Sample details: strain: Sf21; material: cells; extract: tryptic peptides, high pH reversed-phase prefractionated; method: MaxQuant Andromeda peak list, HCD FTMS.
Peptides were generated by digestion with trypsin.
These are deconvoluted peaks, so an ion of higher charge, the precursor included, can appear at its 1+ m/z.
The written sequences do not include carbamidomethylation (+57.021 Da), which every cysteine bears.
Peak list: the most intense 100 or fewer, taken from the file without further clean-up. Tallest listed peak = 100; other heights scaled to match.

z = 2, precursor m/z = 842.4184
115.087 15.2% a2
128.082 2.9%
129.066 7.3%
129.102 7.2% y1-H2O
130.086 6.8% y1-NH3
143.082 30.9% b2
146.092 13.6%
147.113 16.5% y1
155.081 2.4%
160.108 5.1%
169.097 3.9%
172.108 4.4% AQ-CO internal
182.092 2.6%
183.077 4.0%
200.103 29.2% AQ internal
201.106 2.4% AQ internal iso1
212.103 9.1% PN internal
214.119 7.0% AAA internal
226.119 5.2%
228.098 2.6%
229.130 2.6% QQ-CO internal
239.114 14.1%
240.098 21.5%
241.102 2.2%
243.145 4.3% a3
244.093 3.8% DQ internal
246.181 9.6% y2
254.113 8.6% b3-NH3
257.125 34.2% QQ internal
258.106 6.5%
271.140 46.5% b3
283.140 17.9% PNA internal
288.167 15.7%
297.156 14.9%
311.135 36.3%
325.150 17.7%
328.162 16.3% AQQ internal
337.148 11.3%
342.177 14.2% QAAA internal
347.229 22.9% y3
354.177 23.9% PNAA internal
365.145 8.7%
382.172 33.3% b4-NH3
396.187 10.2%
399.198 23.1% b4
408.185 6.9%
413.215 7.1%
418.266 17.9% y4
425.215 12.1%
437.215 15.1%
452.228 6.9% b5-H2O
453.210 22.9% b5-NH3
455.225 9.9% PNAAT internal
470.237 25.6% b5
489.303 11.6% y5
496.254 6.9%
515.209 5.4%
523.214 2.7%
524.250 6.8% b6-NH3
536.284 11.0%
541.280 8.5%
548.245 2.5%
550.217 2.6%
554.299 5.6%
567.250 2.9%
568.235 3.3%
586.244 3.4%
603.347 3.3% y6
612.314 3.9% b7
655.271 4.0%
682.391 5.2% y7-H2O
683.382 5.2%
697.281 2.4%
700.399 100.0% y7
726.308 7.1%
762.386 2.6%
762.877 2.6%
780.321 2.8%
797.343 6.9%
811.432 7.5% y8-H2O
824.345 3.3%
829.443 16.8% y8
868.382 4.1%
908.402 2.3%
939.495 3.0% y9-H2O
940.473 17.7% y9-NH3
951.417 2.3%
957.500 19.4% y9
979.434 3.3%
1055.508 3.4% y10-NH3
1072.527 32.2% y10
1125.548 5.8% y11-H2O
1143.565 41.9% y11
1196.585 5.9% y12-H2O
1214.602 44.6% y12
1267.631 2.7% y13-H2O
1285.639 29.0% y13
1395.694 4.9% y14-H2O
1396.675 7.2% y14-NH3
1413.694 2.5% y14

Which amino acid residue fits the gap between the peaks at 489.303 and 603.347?
The gap comes to 114.044. The residue that fits is asparagine (N), residue mass 114.043.

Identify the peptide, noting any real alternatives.
1. AAQQAAADQEPNAATVK - 99%

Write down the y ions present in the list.
y1, y2, y3, y4, y5, y6, y7, y8, y9, y10, y11, y12, y13 and y14.

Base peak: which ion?
m/z 700.399 is labelled y7, which refers to the last 7 residues (PNAATVK), charge 1+.

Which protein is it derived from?
Inhibitor of growth protein (LOC118271898, A0A2H1X030, Spodoptera frugiperda), residues 120 to 136.